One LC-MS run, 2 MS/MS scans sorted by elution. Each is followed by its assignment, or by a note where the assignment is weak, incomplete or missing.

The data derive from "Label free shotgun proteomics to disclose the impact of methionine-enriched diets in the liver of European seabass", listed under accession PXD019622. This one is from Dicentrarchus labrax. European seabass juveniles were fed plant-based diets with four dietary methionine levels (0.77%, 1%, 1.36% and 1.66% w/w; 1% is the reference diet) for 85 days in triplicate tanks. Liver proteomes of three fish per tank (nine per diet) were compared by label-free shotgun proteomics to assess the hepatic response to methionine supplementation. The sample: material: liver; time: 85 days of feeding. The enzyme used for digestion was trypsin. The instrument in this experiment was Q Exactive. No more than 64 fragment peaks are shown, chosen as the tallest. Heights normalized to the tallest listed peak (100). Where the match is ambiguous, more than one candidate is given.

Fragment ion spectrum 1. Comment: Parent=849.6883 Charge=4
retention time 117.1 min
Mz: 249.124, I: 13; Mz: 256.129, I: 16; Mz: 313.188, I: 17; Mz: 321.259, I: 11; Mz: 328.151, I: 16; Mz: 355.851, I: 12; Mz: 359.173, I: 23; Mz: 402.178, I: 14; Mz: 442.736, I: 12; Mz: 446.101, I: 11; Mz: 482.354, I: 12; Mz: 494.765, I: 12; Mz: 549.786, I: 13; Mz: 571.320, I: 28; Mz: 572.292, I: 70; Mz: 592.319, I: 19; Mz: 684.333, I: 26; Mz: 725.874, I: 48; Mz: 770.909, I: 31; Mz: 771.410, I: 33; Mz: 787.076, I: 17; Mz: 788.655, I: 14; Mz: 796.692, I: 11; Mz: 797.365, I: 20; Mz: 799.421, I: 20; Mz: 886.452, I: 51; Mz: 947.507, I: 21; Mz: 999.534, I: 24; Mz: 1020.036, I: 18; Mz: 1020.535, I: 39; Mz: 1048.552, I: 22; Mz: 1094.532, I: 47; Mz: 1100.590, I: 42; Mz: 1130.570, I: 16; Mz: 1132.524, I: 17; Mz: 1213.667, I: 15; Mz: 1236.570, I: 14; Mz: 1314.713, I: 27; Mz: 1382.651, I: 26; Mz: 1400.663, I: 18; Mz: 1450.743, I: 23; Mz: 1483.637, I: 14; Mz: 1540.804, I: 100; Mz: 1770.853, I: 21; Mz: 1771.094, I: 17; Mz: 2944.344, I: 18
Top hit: VVC[Carbamidomethyl]LQVHGDGSFTGQGIVPETLTLSNLPHYR at M+1
Probability: 0.90
Competing matches: none
Assignments: {"internal-FT": 249.12, "internal-PET": 328.15, "b3": 359.17, "internal-C[Carbamidomethyl]LQ": 402.18, "y4": 572.29, "y13++": 770.91, "y13++ isotope": 771.41, "y6": 799.42, "y7": 886.45, "y8": 999.53, "y19++": 1048.55, "y9": 1100.59, "y10": 1213.67, "y11": 1314.71, "b13-H2O": 1382.65, "b13": 1400.66, "y13": 1540.80}

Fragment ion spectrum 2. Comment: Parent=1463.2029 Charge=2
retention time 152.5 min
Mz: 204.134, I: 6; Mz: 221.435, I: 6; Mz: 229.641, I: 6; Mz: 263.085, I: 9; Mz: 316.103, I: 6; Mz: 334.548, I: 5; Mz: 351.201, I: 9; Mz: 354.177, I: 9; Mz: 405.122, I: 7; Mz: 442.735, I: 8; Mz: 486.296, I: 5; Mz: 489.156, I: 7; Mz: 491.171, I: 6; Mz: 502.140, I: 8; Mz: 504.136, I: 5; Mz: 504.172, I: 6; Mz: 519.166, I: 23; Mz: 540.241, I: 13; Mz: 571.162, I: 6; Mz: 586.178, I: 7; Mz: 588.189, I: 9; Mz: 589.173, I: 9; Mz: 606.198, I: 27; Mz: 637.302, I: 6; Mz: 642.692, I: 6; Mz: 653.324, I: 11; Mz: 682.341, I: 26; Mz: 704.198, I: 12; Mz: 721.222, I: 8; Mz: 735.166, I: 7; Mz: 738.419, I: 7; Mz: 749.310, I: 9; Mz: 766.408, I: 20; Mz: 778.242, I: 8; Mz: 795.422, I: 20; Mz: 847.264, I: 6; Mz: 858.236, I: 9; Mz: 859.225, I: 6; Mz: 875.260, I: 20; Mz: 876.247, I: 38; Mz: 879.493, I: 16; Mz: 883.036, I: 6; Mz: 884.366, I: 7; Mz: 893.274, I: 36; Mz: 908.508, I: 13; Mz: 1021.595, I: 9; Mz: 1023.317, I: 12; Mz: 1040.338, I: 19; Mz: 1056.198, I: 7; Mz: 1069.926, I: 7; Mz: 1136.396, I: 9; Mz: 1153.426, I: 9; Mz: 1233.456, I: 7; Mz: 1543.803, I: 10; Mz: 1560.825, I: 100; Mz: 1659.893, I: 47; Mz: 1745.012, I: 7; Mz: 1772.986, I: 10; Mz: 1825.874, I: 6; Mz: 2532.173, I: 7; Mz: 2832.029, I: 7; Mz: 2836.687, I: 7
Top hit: C[Carbamidomethyl]FN[Ammonia-loss]NSDGDFLIVPQQGEILITTEFGK
Probability: 0.60
Competing matches: C[Carbamidomethyl]FNN[Ammonia-loss]SDGDFLIVPQQGEILITTEFGK (prob. 0.15)
The fragments leave the site open.
Assignments (top candidate): {"y2": 204.13, "y3": 351.20, "internal-PQQ": 354.18, "b3": 405.12, "a4": 491.17, "b4-NH3": 502.14, "b4": 519.17, "internal-PQQGE": 540.24, "b5-H2O": 588.19, "b5-NH3": 589.17, "b5": 606.20, "internal-PQQGEI": 653.32, "y6": 682.34, "b6-NH3": 704.20, "b6": 721.22, "b7": 778.24, "y7": 795.42, "b8-H2O": 875.26, "b8-NH3": 876.25, "b8": 893.27, "y8": 908.51, "y9": 1021.60, "b9-NH3": 1023.32, "b9": 1040.34, "b10-NH3": 1136.40, "b10": 1153.43, "y14-NH3": 1543.80, "y14": 1560.83, "y15": 1659.89, "y16": 1772.99}